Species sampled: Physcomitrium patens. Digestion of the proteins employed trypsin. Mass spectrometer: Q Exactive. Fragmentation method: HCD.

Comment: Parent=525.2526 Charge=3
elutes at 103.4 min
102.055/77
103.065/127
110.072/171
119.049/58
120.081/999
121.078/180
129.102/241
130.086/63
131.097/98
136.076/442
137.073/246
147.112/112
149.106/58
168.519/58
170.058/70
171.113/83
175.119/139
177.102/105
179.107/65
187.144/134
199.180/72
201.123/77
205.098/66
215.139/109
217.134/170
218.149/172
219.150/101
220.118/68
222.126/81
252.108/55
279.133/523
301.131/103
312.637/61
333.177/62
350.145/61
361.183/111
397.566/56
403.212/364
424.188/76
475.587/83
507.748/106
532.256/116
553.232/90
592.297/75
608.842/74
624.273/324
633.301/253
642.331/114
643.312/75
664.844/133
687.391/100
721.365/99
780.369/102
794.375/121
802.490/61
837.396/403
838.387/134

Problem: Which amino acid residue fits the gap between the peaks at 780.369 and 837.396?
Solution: Between the peaks lies a gap of 57.027, matching glycine (G), for which the residue mass is 57.021.

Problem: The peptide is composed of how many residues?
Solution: 14 amino acid residues.

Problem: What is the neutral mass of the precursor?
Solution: Neutral mass: 1572.736 Da; formula: (m/z − 1.00728) × 3.

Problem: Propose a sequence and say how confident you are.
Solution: HNTAEALGFTEPMR - 0.99

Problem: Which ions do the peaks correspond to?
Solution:
175.119,y1
403.212,y3
532.256,y4
633.301,y5
780.369,y6
837.396,y7
252.108,b2
424.188,b4
553.232,b5
624.273,b6
312.637,b6(2+)
794.375,b8
102.055,immonium E
110.072,immonium H
120.081,immonium F

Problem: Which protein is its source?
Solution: argininosuccinate lyase (LOC112295280, A0A2K1J0X5), residues 288 to 301.